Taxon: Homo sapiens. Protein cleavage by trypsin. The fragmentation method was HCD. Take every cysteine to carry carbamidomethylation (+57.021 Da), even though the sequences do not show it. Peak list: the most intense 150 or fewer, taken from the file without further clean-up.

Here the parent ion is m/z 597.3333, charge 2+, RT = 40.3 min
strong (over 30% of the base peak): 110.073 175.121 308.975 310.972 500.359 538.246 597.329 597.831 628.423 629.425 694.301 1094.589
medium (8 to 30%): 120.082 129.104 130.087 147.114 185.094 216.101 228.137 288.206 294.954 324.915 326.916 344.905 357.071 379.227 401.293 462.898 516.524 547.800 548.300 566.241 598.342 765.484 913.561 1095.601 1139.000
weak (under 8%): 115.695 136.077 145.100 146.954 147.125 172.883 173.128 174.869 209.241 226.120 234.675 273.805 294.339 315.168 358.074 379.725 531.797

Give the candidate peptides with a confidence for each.
[Carbamyl]-THFHQVLIR (almost certain, 98%)

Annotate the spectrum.
y5 628.42
y4 500.36
y1 175.12
b5 694.30
y5 13C 629.43
imm. H 110.07
imm. F 120.08
b4 566.24
y3 401.29
int(QV) 228.14
y6 765.48
y2 288.21

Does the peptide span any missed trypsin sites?
There are none.

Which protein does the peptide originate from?
Putative tetratricopeptide repeat protein 41 (TTC41P, Q6P2S7), residues 699 to 707.